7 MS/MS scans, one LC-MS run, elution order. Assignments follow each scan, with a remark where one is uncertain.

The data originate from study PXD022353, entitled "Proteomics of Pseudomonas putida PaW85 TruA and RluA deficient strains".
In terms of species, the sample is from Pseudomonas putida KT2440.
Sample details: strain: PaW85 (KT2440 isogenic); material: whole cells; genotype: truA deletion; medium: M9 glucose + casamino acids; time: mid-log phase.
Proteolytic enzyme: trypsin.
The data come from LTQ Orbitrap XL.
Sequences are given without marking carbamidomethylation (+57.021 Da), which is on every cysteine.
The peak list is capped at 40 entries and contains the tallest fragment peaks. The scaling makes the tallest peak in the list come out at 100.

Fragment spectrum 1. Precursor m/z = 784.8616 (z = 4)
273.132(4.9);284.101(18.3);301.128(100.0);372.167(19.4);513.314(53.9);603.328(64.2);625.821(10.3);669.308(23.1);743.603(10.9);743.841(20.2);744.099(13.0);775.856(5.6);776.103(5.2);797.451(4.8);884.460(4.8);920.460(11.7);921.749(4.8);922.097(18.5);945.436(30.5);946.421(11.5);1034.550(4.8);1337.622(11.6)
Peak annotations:
603.328 y5
1337.622 y11
669.308 y11++
921.749 y23+++
945.436 y24+++ +A
301.128 b2 +YH
372.167 b3 +A
273.132 a2
What it could be: {"YHAAGNDYLVYRDCVPFDCSKPMISR picked at isotope +2": "50%", "YHAAGN[Deamidated]DYLVYRDCVPFDCSKPMISR picked at isotope +1": "5%", "something else": "45%"}
The 1 Da shift has two readings: isotope or deamidation.

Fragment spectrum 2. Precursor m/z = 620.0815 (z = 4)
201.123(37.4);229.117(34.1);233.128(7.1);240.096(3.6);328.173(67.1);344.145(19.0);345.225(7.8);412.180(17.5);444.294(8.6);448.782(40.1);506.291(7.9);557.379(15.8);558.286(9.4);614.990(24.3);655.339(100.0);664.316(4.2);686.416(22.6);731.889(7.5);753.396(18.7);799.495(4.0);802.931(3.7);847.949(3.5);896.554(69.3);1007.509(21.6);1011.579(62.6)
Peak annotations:
558.286 y5
655.339 y6 +P
328.173 y6++
664.316 b5
1007.509 b8 +PFV
731.889 b12++
412.180 internal PGEQ
What it could be: {"SRFWSPFVKDLVPYVPGEQPK picked at isotope +1": "90%"}
Monoisotopic mass: 2475.2951 Da
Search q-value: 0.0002

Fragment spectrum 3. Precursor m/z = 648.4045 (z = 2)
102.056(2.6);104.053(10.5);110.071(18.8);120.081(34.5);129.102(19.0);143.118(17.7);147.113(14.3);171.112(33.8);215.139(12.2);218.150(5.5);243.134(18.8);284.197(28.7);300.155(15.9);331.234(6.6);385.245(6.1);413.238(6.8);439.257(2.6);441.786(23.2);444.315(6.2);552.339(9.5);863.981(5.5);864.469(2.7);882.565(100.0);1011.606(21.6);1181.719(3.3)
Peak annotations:
147.113 y1 +K
218.150 y2 +A
331.234 y3 +L
444.315 y4 +L
882.565 y8
441.786 y8++
1011.606 y9 +E
1181.719 y11 +GI
171.112 b2 +LG
284.197 b3 +I
413.238 b4 +E
129.102 y1-H2O
143.118 a2
385.245 a4
215.139 internal IE-CO
243.134 internal IE
300.155 internal GIE
439.257 internal PDLL
552.339 internal PDLLL
102.056 imm. E
What it could be: {"LGIEPDLLLLAK picked at isotope +1": "50%", "LGLEPDLLLLAK picked at isotope +1": "50%"}
The I/L forms fit the peaks equally well.

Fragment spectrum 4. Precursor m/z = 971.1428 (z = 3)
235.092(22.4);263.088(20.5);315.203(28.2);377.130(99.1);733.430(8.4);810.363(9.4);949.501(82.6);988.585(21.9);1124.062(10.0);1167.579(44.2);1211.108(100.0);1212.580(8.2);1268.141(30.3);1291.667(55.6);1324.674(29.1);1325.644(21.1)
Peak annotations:
733.430 y6
988.585 y9 +AAL
1291.667 y12 +GMD
949.501 y17++
1124.062 y20++ +SFD
1167.579 y21++ +S
1211.108 y22++ +S
1324.674 y24++ +NL
263.088 b2 +MM
377.130 b3 +N
810.363 b14++
235.092 a2
What it could be: {"MMNLSSSFDHRVVDGMDAALFIQAVR picked at isotope +1": "90%"}
Monoisotopic mass: 2909.3986 Da
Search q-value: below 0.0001

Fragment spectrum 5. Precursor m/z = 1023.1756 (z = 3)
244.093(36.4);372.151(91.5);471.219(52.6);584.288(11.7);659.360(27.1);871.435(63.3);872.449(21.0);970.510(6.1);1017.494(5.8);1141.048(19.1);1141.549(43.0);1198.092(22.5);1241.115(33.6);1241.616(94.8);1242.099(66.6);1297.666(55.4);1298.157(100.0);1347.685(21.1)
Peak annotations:
659.360 y5
871.435 y7 +PD
970.510 y8 +V
1017.494 y16++
1141.549 y18++ +FT
1198.092 y19++ +L
1241.616 y20++ +S
1298.157 y21++ +L
1347.685 y22++ +V
244.093 b2 +DQ
372.151 b3 +Q
471.219 b4 +V
What it could be: {"DQQVLSLFTYDLHDYKQ[Deamidated]VPDWLNAR picked at isotope +2": "90%"}
Monoisotopic mass: 3064.4931 Da

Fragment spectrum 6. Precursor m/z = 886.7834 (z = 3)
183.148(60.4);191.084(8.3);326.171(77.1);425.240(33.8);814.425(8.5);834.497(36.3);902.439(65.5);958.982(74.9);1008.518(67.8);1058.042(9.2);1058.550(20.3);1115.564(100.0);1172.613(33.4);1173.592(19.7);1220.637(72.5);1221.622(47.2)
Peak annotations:
834.497 y7
902.439 y17++
958.982 y18++ +L
1008.518 y19++ +V
1058.042 y20++ +V
1115.564 y21++ +D
1220.637 y23++ +PI
191.084 a2
326.171 internal PID
425.240 internal PIDV
1058.550 y20++ isotope
What it could be: {"SMPIDVVLSNSFGFGGTN[Deamidated]GSLVFRR": "85%", "something else": "15%"}
Monoisotopic mass: 2657.3272 Da

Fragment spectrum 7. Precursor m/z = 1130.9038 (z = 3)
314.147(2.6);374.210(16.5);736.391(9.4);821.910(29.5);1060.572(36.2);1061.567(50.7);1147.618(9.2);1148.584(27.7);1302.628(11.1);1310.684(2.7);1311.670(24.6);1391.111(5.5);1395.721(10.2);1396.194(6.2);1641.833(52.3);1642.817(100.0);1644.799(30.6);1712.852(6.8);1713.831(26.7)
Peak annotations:
736.391 y7
1061.567 y10 +PLN[Deamidated]
1148.584 y11 +S
1311.670 y12 +Y
1642.817 y15 +PSF
821.910 y15++
1713.831 y16 +A
374.210 b3 +LIM[Oxidation]
What it could be: {"LIM[Oxidation]PGNITFATDSANIAPSFYSPLN[Deamidated]NLAGSFK picked at isotope +2": "50%", "LIM[Oxidation]PGNITFATDSANIAPSFYSPLNN[Deamidated]LAGSFK picked at isotope +2": "10%", "something else": "40%"}